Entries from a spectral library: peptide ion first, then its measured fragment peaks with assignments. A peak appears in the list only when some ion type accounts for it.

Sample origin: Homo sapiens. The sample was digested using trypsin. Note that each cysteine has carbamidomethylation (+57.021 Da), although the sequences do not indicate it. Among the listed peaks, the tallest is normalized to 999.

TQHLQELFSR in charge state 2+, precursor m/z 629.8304
• 230.114   23 = b2
• 235.107   20 = FS internal
• 349.157   39 = b3-H2O
• 350.146   20 = b3-NH3
• 367.174   149 = b3
• 480.255   98 = b4
• 506.772   38 = y8-NH3++
• 522.305   99 = y4
• 570.301   51 = y9-H2O++
• 620.829   45 = parent-H2O++
• 651.346   89 = y5
• 737.355   31 = b6
• 761.391   38 = y6-H2O
• 779.400   233 = y6
• 874.482   19 = y7-H2O
• 875.457   50 = y7-NH3
• 892.487   202 = y7
• 1012.527   17 = y8-NH3
• 1029.549   999 = y8
• 1066.532   23 = b9-H2O
• 1258.656   891 = parent
ID confidence: almost certain, 99%

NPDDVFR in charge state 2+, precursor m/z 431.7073
• 310.103   84 = b3-NH3
• 322.187   415 = y2
• 328.113   71 = PDD internal
• 374.686   88 = y6++
• 421.257   334 = y3
• 425.133   44 = b4-NH3
• 536.282   556 = y4
• 633.302   180 = y5-H2O
• 651.310   999 = y5
• 748.361   181 = y6
ID confidence: almost certain, 99%